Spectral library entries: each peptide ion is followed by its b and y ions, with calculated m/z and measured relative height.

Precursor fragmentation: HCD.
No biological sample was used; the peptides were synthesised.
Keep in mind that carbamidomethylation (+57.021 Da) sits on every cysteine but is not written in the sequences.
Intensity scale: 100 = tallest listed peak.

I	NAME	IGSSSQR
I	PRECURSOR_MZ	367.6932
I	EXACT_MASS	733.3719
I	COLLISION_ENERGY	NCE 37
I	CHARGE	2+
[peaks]
{171.113, 14.0} b2
{175.119, 49.0} y1
{303.178, 4.0} y2
{390.210, 10.0} y3
{477.242, 12.0} y4
{564.274, 26.0} y5
{621.295, 100.0} y6

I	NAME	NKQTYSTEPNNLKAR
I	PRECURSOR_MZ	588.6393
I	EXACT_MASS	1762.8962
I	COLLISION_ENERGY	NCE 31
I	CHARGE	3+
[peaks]
{175.119, 8.0} y1
{243.145, 24.0} b2
{246.156, 9.0} y2
{301.193, 3.0} y5^2
{358.214, 3.0} y6^2
{371.204, 19.0} b3
{374.251, 15.0} y3
{406.741, 100.0} y7^2
{471.262, 4.0} y8^2
{472.251, 8.0} b4
{487.335, 10.0} y4
{521.786, 6.0} y9^2
{565.302, 22.0} y10^2
{601.378, 13.0} y5
{635.315, 7.0} b5
{646.833, 15.0} y11^2
{697.357, 29.0} y12^2
{715.421, 11.0} y6
{722.347, 4.0} b6
{761.386, 24.0} y13^2
{812.474, 84.0} y7
{823.394, 5.0} b7
{941.516, 9.0} y8
{952.437, 8.0} b8
{1042.564, 6.0} y9
{1129.596, 9.0} y10
{1292.659, 3.0} y11

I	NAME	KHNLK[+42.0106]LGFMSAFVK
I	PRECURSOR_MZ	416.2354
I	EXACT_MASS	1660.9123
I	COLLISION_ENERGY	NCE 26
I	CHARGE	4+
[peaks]
{147.113, 22.0} y1
{232.647, 2.0} y4^2
{246.181, 27.0} y2
{247.148, 2.0} b4^2
{276.163, 4.0} y5^2
{332.200, 11.0} b5^2
{388.742, 14.0} b6^2
{393.250, 44.0} y3
{417.253, 37.0} b7^2
{464.287, 37.0} y4
{490.787, 89.0} b8^2
{493.288, 4.0} b4
{551.319, 100.0} y5
{556.308, 3.0} b9^2
{663.394, 10.0} b5
{682.359, 7.0} y6
{776.478, 3.0} b6
{833.499, 28.0} b7
{980.568, 11.0} b8

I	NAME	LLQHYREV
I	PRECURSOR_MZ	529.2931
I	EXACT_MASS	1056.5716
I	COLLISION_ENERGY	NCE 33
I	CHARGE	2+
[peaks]
{118.086, 5.0} y1
{227.175, 22.0} b2
{352.180, 28.0} y5^2
{355.234, 6.0} b3
{403.230, 14.0} y3
{406.232, 5.0} b6^2
{416.209, 11.0} y6^2
{470.754, 6.0} b7^2
{472.751, 34.0} y7^2
{492.293, 4.0} b4
{566.293, 54.0} y4
{703.352, 100.0} y5
{831.411, 96.0} y6
{944.495, 17.0} y7

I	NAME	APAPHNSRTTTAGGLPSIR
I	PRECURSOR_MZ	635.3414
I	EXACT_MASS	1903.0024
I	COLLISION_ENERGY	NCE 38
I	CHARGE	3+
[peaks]
{169.097, 37.0} b2
{175.119, 27.0} y1
{236.648, 8.0} y4^2
{240.134, 17.0} b3
{472.288, 27.0} y4
{658.868, 12.0} y13^2
{699.415, 14.0} y7
{715.889, 60.0} y14^2
{770.452, 9.0} y8
{784.419, 40.0} y15^2
{832.945, 100.0} y16^2
{868.464, 52.0} y17^2
{871.500, 7.0} y9
{916.990, 6.0} y18^2
{972.547, 5.0} y10
{1073.595, 7.0} y11

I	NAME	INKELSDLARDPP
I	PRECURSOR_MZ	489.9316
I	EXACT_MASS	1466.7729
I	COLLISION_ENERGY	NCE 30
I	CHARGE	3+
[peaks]
{116.071, 28.6} y1
{213.123, 4.8} y2
{228.134, 52.4} b2
{356.229, 19.0} b3
{392.203, 4.8} y7^2
{400.711, 4.8} b7^2
{485.272, 52.4} b4
{555.289, 52.4} y5
{598.356, 23.8} b5
{620.830, 47.6} y11^2
{668.373, 66.7} y6
{677.852, 100.0} y12^2
{685.388, 14.3} b6
{783.400, 47.6} y7
{800.415, 23.8} b7
{870.432, 42.8} y8
{983.516, 33.3} y9
{1112.558, 33.3} y10

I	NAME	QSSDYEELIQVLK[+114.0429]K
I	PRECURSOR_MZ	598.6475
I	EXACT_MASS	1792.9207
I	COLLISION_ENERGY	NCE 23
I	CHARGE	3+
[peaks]
{147.113, 17.0} y1
{216.098, 9.0} b2
{365.235, 28.0} y5^2
{389.251, 37.0} y2
{421.777, 35.0} y6^2
{502.335, 84.0} y3
{601.403, 79.0} y4
{607.361, 23.0} y9^2
{729.462, 100.0} y5
{789.922, 15.0} y12^2
{833.438, 11.0} y13^2
{839.305, 36.0} b7
{842.546, 27.0} y6
{952.389, 65.0} b8
{1065.474, 14.0} b9
{1193.532, 15.0} b10

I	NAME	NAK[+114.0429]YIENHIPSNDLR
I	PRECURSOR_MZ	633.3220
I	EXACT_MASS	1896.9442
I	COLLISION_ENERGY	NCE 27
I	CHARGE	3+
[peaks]
{175.119, 2.0} y1
{186.087, 5.0} b2
{288.203, 23.0} y2
{351.182, 4.0} y6^2
{428.225, 13.0} b3
{476.254, 1.0} y8^2
{533.275, 4.0} y9^2
{542.762, 18.0} b8^2
{591.289, 4.0} b4
{597.797, 5.0} y10^2
{599.304, 8.0} b9^2
{604.305, 3.0} y5
{654.339, 9.0} y11^2
{701.358, 100.0} y6
{704.373, 2.0} b5
{735.870, 32.0} y12^2
{805.882, 3.0} b13^2
{814.442, 8.0} y7
{833.415, 2.0} b6
{856.939, 16.0} y13^2
{892.458, 4.0} y14^2
{947.458, 2.0} b7
{951.501, 1.0} y8
{1084.517, 4.0} b8
{1197.601, 2.0} b9

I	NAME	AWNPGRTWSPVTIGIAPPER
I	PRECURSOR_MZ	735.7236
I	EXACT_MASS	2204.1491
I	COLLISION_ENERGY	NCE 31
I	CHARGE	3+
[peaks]
{175.119, 11.0} y1
{249.637, 9.0} y4^2
{258.124, 30.0} b2
{372.167, 12.0} b3
{401.214, 5.0} y3
{498.267, 92.0} y4
{528.754, 3.0} b9^2
{569.304, 52.0} y5
{577.281, 5.0} b10^2
{626.815, 3.0} b11^2
{677.339, 8.0} b12^2
{682.388, 29.0} y6
{733.881, 2.0} b13^2
{739.410, 100.0} y7
{762.391, 8.0} b14^2
{783.390, 3.0} b7
{818.933, 1.0} b15^2
{852.494, 22.0} y8
{868.976, 2.0} y16^2
{917.502, 46.0} y17^2
{953.541, 27.0} y9
{969.469, 7.0} b8
{974.524, 29.0} y18^2
{1052.610, 4.0} y10
{1056.501, 26.0} b9
{1067.563, 1.0} y19^2
{1149.663, 7.0} y11
{1236.695, 1.0} y12
{1252.622, 11.0} b11
{1353.670, 7.0} b12
{1523.775, 5.0} b14

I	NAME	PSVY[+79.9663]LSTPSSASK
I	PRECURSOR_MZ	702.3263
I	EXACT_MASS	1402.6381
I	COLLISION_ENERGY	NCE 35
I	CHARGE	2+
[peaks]
{147.113, 10.0} y1
{185.092, 37.0} b2
{234.145, 24.0} y2
{284.160, 16.0} b3
{305.182, 11.0} y3
{392.214, 14.0} y4
{479.246, 7.0} y5
{527.190, 40.0} b4
{576.299, 100.0} y6
{610.284, 3.0} y11^2
{640.274, 17.0} b5
{677.346, 22.0} y7
{727.306, 4.0} b6
{764.378, 42.0} y8
{828.354, 7.0} b7
{877.463, 28.0} y9
{1120.492, 28.0} y10
{1219.561, 7.0} y11
{1306.593, 9.0} y12

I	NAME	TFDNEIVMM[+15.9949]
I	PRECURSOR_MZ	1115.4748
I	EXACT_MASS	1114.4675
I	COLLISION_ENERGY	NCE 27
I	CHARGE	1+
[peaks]
{166.053, 25.0} y1
{249.123, 9.0} b2
{297.094, 48.0} y2
{364.150, 8.0} b3
{396.162, 20.0} y3
{478.193, 15.0} b4
{509.246, 17.0} y4
{607.236, 100.0} b5
{720.320, 49.0} b6
{819.388, 35.0} b7
{950.429, 12.0} b8